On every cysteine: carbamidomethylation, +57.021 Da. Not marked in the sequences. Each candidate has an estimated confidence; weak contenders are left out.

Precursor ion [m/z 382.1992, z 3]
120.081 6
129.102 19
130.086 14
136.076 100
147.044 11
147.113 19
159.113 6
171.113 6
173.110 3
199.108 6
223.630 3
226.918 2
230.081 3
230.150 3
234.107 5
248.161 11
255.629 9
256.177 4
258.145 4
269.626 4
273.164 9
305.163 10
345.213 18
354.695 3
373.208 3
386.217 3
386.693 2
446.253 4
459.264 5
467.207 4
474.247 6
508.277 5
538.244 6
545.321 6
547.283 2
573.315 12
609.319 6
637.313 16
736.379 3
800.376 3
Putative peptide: YM[Oxidation]RAVYPTK
Match confidence: 0.99
Modified residues: oxidation on M2
Chemical formula: C52H81N13O14S
Theoretical neutral mass: 1143.5747 Da
Error: +1.0 ppm
Intensity explained: 74%
Backbone bonds with an ion: 6 of 8
Order not fixed by the main ion series: Y1-R3
Annotated peaks:
129.102 → y1-H2O
130.086 → y1-NH3
136.076 → immonium Y
147.113 → y1
171.113 → internal-AV
173.110 → y3 2+
199.108 → internal-PT
230.150 → y2-H2O
234.107 → b3 2+
248.161 → y2
269.626 → b4 2+
345.213 → y3
467.207 → b3
474.247 → b4-CH4SO
508.277 → y4
538.244 → b4
573.315 → b5-CH4SO
609.319 → a5
637.313 → b5
736.379 → b6-CH4SO
800.376 → b6

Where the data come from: Protease used: trypsin. Tandem mass spectra were obtained on Orbitrap Exploris 480 by means of HCD fragmentation.